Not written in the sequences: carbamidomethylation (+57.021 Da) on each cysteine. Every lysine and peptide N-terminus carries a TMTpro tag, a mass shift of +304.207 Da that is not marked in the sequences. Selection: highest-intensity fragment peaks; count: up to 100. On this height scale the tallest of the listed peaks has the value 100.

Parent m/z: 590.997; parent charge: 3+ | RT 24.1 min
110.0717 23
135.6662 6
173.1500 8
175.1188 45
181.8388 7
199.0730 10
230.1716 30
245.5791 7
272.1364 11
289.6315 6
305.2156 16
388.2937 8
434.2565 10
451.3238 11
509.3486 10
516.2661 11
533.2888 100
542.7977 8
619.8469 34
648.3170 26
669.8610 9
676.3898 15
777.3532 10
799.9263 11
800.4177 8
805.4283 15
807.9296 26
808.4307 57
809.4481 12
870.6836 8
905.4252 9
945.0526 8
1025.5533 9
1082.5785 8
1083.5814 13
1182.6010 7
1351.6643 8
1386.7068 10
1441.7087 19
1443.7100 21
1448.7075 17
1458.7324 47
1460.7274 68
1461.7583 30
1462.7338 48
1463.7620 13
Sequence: EKQEDIMNR
Reliability: almost certain, 99%
From protein: Nuclear pore complex protein Nup88 (Nup88, Q8CEC0) | Measured neutral mass: 1769.969 Da | Residues whose order the peaks leave open: M7-N8
Marked peaks:
* 175.1188 = y1
* 272.1364 = y2-NH3
* 305.2156 = intact tag
* 434.2565 = b1
* 516.2661 = y4-NH3
* 533.2888 = y4
* 619.8469 = b5++
* 648.3170 = y5
* 676.3898 = b6++
* 777.3532 = y6
* 905.4252 = y7

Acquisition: The biological source of the sample is Mus musculus. Conditions of this sample: material: medial prefrontal cortex. Cleaved with trypsin. Source instrument: Orbitrap Fusion Lumos.